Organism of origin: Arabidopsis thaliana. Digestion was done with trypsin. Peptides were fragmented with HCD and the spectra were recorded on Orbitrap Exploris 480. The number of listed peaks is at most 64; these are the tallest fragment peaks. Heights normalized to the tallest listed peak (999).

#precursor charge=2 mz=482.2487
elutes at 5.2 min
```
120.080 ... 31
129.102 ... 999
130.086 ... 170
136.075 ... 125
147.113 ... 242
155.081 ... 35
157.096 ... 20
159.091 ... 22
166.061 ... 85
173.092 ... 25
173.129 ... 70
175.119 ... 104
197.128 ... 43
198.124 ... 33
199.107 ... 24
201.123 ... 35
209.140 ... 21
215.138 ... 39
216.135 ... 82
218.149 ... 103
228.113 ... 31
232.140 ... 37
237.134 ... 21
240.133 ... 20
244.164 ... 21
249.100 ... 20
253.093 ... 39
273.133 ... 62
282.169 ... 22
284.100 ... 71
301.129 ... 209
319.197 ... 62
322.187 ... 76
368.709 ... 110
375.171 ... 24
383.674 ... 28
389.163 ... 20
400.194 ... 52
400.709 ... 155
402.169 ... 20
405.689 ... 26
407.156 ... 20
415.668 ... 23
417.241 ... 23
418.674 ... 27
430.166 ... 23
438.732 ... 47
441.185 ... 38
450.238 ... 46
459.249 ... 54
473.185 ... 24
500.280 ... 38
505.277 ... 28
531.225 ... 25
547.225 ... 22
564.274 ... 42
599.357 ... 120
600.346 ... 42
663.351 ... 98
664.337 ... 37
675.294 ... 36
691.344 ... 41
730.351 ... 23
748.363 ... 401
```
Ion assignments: 129.102 [y1-H2O] | 748.363 [y7] | 147.113 [y1] | 130.086 [y1-NH3] | 218.149 [y2] | 216.135 [b2] | 319.197 [y3] | 400.194 [b8-H2O++] | 438.732 [y8++] | 691.344 [y6] | 201.123 [y2-NH3] | 198.124 [b2-H2O] | 505.277 [y4] | 199.107 [b2-NH3] | 730.351 [y7-H2O] | 159.091 [Imm-W]
Match: SKGGEWTAK (99%)
PTMs: none | Theoretical neutral mass: 962.4821 Da | Intensity explained: 50% | Backbone bonds with an ion: 7 of 8 | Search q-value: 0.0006